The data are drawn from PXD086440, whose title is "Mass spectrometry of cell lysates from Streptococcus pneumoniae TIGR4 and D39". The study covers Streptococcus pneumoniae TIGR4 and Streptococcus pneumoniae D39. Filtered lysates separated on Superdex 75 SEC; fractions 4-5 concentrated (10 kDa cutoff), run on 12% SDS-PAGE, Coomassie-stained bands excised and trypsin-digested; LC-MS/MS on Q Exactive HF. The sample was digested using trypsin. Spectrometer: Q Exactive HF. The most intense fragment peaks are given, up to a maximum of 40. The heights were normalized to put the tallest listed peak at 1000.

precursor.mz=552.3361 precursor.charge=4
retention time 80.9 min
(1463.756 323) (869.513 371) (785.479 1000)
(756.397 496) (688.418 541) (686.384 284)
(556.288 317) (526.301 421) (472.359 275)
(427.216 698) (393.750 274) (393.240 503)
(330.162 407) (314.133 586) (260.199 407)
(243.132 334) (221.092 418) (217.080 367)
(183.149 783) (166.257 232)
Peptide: KLETFHLKPITIPSELVLK
Chance of being right: 60%
Next best: anything else (40%)
Assignments:
mz,ion
785.479,y7
427.216,internal-IPSE
314.133,internal-PSE
688.418,y6
393.240,y7++
756.397,b6
260.199,y2
330.162,internal-SEL